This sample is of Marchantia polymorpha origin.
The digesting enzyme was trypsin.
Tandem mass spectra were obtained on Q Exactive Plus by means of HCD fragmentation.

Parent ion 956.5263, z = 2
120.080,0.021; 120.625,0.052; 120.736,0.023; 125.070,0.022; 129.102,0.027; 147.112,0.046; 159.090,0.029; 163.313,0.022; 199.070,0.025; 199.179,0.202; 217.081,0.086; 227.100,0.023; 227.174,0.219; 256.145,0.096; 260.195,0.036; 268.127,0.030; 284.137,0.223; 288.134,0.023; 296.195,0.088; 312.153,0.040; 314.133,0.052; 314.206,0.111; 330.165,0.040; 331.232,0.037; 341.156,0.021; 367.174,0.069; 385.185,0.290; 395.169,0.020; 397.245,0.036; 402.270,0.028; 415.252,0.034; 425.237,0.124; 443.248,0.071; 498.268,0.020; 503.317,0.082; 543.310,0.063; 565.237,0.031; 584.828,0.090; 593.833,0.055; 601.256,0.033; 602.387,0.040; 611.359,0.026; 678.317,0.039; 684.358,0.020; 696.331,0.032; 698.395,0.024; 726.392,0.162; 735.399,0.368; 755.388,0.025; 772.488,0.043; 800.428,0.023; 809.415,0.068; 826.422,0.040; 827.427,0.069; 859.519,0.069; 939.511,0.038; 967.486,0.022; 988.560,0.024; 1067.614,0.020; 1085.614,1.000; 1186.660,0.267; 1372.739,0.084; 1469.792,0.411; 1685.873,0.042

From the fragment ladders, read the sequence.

Precursor m/z = 956.5263, charge = 2+, neutral mass = 1911.038 Da.

y series (read from the C-terminus; start 19.018, water plus a proton):
y1 147.112: +128.094 = K
y2 260.195: +113.083 = L/I
y3 331.232: +71.037 = A
y4 402.270: +71.038 = A
y5 503.317: +101.047 = T
y6 602.387: +99.070 = V
y8 772.488: +170.101 = a gap that could be A + V, or G + L/I
y9 859.519: +87.031 = S
y10 988.560: +129.041 = E
y11 1085.614: +97.054 = P
y12 1186.660: +101.046 = T
y13 1372.739: +186.079 = W
y14 1469.792: +97.053 = P
y16 1685.873: +216.081 = a gap that could be D + T, or E + S
How far from the last y ion to MH+? 226.17 = perhaps L/I + L/I

b ions in order from the N-terminus, measured from a proton (1.007):
b2 227.174: +226.167 = perhaps L/I + L/I
b3 314.206: +87.032 = S
b4 443.248: +129.042 = E
b 827.427: +384.179 = an unassigned stretch

Together the steps give [226.167 Da]SEPWTPES[170.101 Da]VTAALK, with each open stretch written as its mass. I and L are not distinguished.

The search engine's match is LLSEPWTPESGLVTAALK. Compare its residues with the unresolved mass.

LL accounts for the 226.167 gap (calc. 226.168).
GL accounts for the 170.101 gap (calc. 170.106).
The peptide's calculated mass is 1911.035 Da.

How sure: almost certain
Assigned peaks: y1-H2O (129.102), y1 (147.112), W immonium (159.090), int. SE-H2O (199.070), a2 (199.179), int. SE (217.081), int. EP (227.100), b2 (227.174), int. PW-CO (256.145), y2 (260.195), int. PW (284.137), int. WT (288.134), b3-H2O (296.195), int. LSE-H2O (312.153), int. SEP (314.133), b3 (314.206), int. LSE (330.165), y3 (331.232), int. PWT-H2O (367.174), int. PWT (385.185), y4 (402.270), a4 (415.252), b4-H2O (425.237), b4 (443.248), y5 (503.317), y11(2+) (543.310), y12-H2O(2+) (584.828), y12(2+) (593.833), y6 (602.387), y14(2+) (735.399), y8 (772.488), b7-H2O (809.415), b7 (827.427), y9 (859.519), y10 (988.560), y11 (1085.614), y12 (1186.660), y13 (1372.739), y14 (1469.792), y16 (1685.873)